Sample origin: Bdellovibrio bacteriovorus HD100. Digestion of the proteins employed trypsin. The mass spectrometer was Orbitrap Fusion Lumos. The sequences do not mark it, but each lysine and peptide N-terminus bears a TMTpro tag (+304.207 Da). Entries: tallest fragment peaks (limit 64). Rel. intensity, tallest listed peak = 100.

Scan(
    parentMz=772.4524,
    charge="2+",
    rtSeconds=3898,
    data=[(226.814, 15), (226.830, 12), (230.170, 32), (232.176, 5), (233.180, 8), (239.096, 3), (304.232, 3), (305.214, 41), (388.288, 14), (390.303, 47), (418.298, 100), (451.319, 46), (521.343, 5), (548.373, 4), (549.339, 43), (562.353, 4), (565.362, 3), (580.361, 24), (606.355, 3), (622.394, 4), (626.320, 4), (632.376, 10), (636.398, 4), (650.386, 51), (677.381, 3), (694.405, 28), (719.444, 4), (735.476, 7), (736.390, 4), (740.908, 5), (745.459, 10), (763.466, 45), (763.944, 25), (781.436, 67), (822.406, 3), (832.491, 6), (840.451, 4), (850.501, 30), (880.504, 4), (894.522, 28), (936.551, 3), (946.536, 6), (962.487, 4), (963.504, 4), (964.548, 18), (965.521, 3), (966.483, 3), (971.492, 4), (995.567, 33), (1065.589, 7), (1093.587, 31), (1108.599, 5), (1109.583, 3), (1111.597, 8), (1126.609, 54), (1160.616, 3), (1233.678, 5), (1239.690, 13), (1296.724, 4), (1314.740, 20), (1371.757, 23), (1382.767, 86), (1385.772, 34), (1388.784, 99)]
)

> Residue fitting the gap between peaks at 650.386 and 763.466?
That is a gap of 113.080, so it matches leucine or isoleucine (L/I) (residue mass 113.084).

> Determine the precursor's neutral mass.
1542.890 Da, calculated as (m/z − 1.00728) × 2.

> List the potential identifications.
{"IMTLSNEK": "99%"}

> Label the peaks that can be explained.
y1 (451.319); y2 (580.361); y3 (694.405); y4 (781.436); y5 (894.522); y6 (995.567); y7 (1126.609); b1 (418.298); b2 (549.339); b3 (650.386); b4 (763.466); b5 (850.501); b6 (964.548); b7 (1093.587); y2-H2O (562.353); y3-NH3 (677.381); y7-H2O (1108.599); y7-NH3 (1109.583); b3-H2O (632.376); b4-H2O (745.459); b5-H2O (832.491); b6-H2O (946.536); a1 (390.303); a2 (521.343); a3 (622.394); a4 (735.476); a6 (936.551); a7 (1065.589); precursor-NH3++ (763.944); whole tag (305.214)

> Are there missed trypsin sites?
There are none.

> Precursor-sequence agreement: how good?
-2.2 ppm, based on a calculated m/z of 772.4541.

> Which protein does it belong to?
Fimbrial assembly protein (pilQ, Q6MPI6), residues 565 to 572.

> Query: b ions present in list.
b1, b2, b3, b4, b5, b6 and b7.